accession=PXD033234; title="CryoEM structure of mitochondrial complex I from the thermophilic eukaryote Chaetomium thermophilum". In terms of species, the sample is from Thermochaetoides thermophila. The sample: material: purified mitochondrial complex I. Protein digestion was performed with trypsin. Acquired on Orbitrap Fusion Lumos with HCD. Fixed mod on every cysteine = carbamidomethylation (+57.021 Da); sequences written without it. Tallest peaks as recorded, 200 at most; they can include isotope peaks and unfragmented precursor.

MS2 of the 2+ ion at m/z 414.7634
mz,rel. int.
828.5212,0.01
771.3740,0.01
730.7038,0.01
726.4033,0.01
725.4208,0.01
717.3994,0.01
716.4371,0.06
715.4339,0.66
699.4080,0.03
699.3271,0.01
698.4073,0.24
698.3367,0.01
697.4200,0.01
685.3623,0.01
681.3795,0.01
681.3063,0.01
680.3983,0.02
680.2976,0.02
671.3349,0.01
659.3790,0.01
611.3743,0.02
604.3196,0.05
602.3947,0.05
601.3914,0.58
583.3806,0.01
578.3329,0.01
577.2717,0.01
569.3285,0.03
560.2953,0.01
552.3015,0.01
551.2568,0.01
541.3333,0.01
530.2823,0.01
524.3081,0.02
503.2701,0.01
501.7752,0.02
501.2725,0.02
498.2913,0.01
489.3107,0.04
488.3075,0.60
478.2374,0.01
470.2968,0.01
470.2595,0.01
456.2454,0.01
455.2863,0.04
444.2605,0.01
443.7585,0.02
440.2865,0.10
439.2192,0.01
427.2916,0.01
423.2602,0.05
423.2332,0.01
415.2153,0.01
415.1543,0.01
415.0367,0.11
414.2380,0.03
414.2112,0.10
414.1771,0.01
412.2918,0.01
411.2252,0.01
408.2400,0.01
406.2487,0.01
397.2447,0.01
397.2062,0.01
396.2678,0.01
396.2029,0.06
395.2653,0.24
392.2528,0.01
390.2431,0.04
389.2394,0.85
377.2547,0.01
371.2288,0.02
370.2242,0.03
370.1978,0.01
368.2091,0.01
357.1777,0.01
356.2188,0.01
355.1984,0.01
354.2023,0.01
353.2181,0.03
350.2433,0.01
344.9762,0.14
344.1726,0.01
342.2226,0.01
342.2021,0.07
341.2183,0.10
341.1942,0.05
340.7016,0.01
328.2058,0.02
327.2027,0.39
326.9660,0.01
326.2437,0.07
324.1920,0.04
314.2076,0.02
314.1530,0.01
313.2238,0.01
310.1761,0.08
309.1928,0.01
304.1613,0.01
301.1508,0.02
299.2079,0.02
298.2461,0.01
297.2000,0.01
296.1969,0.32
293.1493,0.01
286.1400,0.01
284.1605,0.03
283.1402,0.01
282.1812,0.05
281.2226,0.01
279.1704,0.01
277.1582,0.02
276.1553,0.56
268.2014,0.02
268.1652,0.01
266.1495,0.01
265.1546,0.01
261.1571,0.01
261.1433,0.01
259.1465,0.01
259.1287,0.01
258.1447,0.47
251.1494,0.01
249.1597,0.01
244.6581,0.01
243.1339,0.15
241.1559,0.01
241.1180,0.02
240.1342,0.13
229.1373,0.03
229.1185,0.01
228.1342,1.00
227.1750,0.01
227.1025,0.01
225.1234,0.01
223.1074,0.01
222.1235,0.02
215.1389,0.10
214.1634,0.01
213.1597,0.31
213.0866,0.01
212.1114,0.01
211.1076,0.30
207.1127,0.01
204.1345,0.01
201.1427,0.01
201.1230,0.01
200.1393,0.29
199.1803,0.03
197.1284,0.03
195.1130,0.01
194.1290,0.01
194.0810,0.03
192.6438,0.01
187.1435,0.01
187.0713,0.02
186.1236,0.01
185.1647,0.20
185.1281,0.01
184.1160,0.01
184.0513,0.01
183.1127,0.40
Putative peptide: LNIVIEK, 95%
Mods: none | Formula: C38H69N9O11 | Calculated monoisotopic mass: 827.5117 Da | Precursor error: +0.7 ppm | Explained intensity: 72% | Bond coverage: 5 of 6 | Organism: Chaetomium thermophilum | Residues the ladder does not order: E6-K7
Peak annotations: 276.1553 -> y2; 389.2394 -> y3; 488.3075 -> y4; 244.6581 -> y4++; 601.3914 -> y5; 715.4339 -> y6; 228.1342 -> b2; 341.2183 -> b3; 440.2865 -> b4; 258.1447 -> y2-H2O; 259.1287 -> y2-NH3; 371.2288 -> y3-H2O; 470.2968 -> y4-H2O; 583.3806 -> y5-H2O; 697.4200 -> y6-H2O; 698.4073 -> y6-NH3; 211.1076 -> b2-NH3; 324.1920 -> b3-NH3; 423.2602 -> b4-NH3; 200.1393 -> a2; 313.2238 -> a3; 412.2918 -> a4; 406.2487 -> precursor-NH3++; 828.5212 -> precursor; 185.1647 -> internal-IV-CO; 213.1597 -> internal-IV; 215.1389 -> internal-IE-CO; 225.1234 -> internal-IE-H2O; 243.1339 -> internal-IE; 326.2437 -> internal-IVI; 327.2027 -> internal-NIV; 342.2021 -> internal-VIE; 455.2863 -> internal-IVIE; 201.1427 -> a2 isotope; 212.1114 -> b2-NH3 isotope; 214.1634 -> internal-IV isotope; 229.1373 -> b2 isotope; 259.1465 -> y2-H2O isotope; 277.1582 -> y2 isotope; 328.2058 -> internal-NIV isotope; 342.2226 -> b3 isotope; 390.2431 -> y3 isotope; 489.3107 -> y4 isotope; 602.3947 -> y5 isotope; 699.4080 -> y6-NH3 isotope; 716.4371 -> y6 isotope